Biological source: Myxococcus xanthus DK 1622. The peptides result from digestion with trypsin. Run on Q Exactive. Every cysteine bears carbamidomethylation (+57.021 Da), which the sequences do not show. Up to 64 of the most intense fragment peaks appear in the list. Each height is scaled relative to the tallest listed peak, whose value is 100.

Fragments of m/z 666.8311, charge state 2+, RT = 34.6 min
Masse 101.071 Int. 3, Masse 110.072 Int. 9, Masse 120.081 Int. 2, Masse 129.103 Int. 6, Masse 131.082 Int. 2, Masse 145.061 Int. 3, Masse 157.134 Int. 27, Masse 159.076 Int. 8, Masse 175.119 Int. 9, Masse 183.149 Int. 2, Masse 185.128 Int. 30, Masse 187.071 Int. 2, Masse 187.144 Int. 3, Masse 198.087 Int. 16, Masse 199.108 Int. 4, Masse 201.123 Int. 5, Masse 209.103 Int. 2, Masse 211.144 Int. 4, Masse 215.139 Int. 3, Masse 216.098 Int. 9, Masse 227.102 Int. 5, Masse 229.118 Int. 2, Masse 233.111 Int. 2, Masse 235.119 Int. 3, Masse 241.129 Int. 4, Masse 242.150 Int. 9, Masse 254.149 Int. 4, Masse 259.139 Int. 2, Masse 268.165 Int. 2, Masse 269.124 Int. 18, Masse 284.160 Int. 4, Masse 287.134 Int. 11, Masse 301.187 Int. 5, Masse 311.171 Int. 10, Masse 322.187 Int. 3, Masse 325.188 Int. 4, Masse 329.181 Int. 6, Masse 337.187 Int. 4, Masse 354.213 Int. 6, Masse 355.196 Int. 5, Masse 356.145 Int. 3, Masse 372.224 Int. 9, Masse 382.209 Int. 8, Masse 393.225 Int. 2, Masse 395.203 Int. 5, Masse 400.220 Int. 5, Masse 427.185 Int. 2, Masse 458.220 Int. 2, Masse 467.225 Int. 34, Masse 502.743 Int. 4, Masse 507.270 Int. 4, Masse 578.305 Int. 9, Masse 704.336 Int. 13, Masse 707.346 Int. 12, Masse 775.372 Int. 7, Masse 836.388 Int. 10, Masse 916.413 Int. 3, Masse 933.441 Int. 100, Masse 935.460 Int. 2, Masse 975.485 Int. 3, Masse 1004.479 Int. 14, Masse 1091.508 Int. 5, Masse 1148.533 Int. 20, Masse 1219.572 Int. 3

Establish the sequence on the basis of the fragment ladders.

The precursor appears at m/z 666.8311 with charge 2+; its neutral mass is 1331.648 Da.

y ladder (C-terminus first), start = water + proton (19.018):
y1 175.119: +156.101 = R
y2 322.187: +147.068 = F
y3 393.225: +71.038 = A
y4 507.270: +114.045 = N
y5 578.305: +71.035 = A
y6 707.346: +129.041 = E
y7 836.388: +129.042 = E
y8 933.441: +97.053 = P
y9 1004.479: +71.038 = A
y10 1091.508: +87.029 = S
y11 1148.533: +57.025 = G
y12 1219.572: +71.039 = A
Mass difference, last y ion to MH+: 113.08 = L/I

Series: b; read from: N-terminus; start: a proton (1.007):
b2 185.128: +184.121 = maybe A + L/I; order not shown
b3 242.150: +57.022 = G
b4 329.181: +87.031 = S
b5 400.220: +71.039 = A

The spectrum is assigned to LAGSAPEEANAFR, calculated mass 1331.647 Da. The steps do not tell L from I, so the letters chosen there are not shown by the ladders.

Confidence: confident
Assigned peaks: {"120.08": "imm F", "131.08": "SA-CO internal", "145.06": "GS internal", "157.13": "a2", "159.08": "SA internal", "175.12": "y1", "185.13": "b2", "198.09": "AGS-H2O internal", "199.11": "PE-CO internal", "216.10": "AGS internal", "227.10": "PE internal", "242.15": "b3", "287.13": "AGSA internal", "301.19": "a4", "311.17": "b4-H2O", "322.19": "y2", "329.18": "b4", "356.15": "PEE internal", "372.22": "a5", "382.21": "b5-H2O", "393.23": "y3", "400.22": "b5", "427.19": "APEE internal", "458.22": "y8-H2O²⁺", "467.23": "y8²⁺", "502.74": "y9²⁺", "507.27": "y4", "578.31": "y5", "707.35": "y6", "836.39": "y7", "916.41": "y8-NH3", "933.44": "y8", "1004.48": "y9", "1091.51": "y10", "1148.53": "y11", "1219.57": "y12"}